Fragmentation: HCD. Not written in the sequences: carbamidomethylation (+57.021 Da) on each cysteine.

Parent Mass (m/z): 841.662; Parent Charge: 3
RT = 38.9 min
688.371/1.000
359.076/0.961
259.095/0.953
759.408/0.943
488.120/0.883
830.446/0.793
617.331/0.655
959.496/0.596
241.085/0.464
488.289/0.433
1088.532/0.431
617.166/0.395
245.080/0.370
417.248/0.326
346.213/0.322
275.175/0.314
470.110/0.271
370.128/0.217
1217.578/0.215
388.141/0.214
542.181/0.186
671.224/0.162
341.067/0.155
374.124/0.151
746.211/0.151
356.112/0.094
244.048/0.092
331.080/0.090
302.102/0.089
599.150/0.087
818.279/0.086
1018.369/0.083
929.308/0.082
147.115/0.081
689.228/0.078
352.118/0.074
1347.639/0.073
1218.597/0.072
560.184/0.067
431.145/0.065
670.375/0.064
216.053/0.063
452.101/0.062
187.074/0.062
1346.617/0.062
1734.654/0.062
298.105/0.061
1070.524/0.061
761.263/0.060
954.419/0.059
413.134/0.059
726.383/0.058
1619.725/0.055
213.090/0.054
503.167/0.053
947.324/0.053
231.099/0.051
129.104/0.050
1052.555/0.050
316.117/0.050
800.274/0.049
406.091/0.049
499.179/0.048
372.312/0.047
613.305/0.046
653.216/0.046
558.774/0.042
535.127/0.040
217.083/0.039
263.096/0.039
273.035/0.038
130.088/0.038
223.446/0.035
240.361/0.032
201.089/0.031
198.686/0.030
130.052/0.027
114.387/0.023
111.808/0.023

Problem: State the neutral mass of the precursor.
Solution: 2521.964 Da, calculated as (m/z − 1.00728) × 3.

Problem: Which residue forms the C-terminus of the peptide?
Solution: Lysine, symbol K.

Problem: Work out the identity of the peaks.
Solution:
129.104: y1-H2O
130.088: y1-NH3
147.115: y1
187.074: internal EG
201.089: internal EA
217.083: a2
231.099: internal EE-CO
241.085: internal EE-H2O
245.080: b2
259.095: internal EE
275.175: y3
298.105: internal EEG-H2O
302.102: internal GED
316.117: internal EEG
346.213: y4
356.112: internal DEE-H2O
370.128: internal EEE-H2O
374.124: internal DEE
388.141: internal EEE
417.248: y5
431.145: internal EGED
488.289: y6
503.167: internal DEEE
617.331: y7
688.371: y8
759.408: y9
830.446: y10
959.496: y11
1070.524: y12-H2O
1088.532: y12
1217.578: y13
1346.617: y14

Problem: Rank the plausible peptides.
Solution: EDDEEEGEDEEEEEAAAEAAAGAK
Confidence in the match: strong
Also possible: EDEDEEGEDEEEEEAAAEAAAGAK (very weak)
Two adjacent residues could be the other way round.

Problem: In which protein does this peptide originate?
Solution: Nucleosome assembly protein 1-like 5 (NAP1L5, Q96NT1), residues 145 to 168.

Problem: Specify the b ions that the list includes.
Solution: b2.